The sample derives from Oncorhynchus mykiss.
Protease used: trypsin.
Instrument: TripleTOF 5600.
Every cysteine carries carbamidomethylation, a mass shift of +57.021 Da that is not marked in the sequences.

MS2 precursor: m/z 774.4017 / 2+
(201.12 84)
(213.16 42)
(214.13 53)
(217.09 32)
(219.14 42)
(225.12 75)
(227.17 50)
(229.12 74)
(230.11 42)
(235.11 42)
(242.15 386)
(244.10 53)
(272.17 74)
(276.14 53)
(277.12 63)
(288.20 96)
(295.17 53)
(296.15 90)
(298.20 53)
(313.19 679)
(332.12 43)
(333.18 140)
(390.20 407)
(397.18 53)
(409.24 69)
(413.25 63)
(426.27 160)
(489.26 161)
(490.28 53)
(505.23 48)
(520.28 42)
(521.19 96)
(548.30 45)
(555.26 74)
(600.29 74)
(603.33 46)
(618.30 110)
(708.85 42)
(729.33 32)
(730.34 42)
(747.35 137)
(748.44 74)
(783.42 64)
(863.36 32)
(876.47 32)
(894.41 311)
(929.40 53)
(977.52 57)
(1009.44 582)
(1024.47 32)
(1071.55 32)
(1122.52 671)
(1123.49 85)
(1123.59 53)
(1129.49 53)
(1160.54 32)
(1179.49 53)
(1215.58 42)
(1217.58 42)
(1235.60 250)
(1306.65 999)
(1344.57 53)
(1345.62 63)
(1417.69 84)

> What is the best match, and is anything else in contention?
LQALLDFEEVGGEK
Confidence: 0.99

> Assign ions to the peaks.
int. LD-CO = 201.12, int. LD = 229.12, b2 = 242.15, int. FE = 277.12, b3-H2O = 295.17, b3 = 313.19, y3 = 333.18, y4 = 390.20, b4-NH3 = 409.24, b4 = 426.27, y5 = 489.26, y9^2 = 505.23, int. DFEE = 521.19, y6-H2O = 600.29, y6 = 618.30, y13-H2O^2 = 708.85, y7-H2O = 729.33, y7 = 747.35, b7-H2O = 783.42, y8 = 894.41, y9 = 1009.44, y10 = 1122.52, y11 = 1235.60, y12 = 1306.65, y13-NH3 = 1417.69

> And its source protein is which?
Major vault protein (A0A8C7UPA0), residues 124 to 137; number of other genes with the same peptide: 9.

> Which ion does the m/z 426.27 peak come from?
The ion b4 accounts for m/z 426.27: the first 4 residues (LQAL), charge 1+.

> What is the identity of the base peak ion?
What appears at m/z 1306.65 is y12, namely the last 12 residues (ALLDFEEVGGEK), charge 1+.